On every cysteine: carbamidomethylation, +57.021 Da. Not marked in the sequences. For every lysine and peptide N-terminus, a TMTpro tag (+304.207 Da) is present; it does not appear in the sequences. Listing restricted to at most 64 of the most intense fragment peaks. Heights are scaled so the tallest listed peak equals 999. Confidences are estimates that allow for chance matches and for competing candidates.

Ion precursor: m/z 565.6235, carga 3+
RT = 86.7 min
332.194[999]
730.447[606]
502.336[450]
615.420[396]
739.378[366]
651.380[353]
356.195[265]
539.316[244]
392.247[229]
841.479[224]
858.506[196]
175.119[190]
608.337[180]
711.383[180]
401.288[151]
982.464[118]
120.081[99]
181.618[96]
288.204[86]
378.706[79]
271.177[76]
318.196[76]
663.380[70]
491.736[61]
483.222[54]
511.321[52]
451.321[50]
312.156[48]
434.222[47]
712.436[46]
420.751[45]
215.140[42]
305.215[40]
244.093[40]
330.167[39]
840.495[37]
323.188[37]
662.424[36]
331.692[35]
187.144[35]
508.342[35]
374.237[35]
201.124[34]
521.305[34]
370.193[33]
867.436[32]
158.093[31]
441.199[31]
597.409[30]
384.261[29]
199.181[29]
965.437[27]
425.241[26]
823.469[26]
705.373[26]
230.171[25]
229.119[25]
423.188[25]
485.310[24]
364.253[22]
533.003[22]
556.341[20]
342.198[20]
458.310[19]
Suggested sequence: SFS[Phospho]MQDLTLIR, 0.99
Modified residues: phosphorylation on S3; Chemical formula: C65[13C]7H121N16[15N]2O24PS; Mass error: +3.0 ppm; Share of listed intensity explained: 60%; Bond coverage: 9 of 10; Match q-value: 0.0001
Peak labels:
120.08	immonium F
158.09	y1-NH3
175.12	y1
187.14	int(LT-CO)
201.12	int(DL-CO)
215.14	int(LT)
229.12	int(DL)
244.09	int(QD)
271.18	y2-NH3
288.20	y2
305.22	cleaved tag
312.16	int(DLT-H2O)
330.17	int(DLT)
364.25	a1
384.26	y3-NH3
392.25	b1
401.29	y3
420.75	y7-H2O^2+
485.31	y4-NH3
502.34	y4
511.32	a2
521.31	b2-H2O
539.32	b2
597.41	y5-H2O
608.34	b3-H3PO4
615.42	y5
712.44	y6-H2O
730.45	y6
739.38	b4-H3PO4
840.50	y7-H2O
841.48	y7-NH3
858.51	y7
867.44	b5-H3PO4
982.46	b6-H3PO4

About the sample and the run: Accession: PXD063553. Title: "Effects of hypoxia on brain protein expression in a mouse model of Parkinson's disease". The sample was sourced from Mus musculus. Digestion was done with trypsin. Fragmentation method: HCD.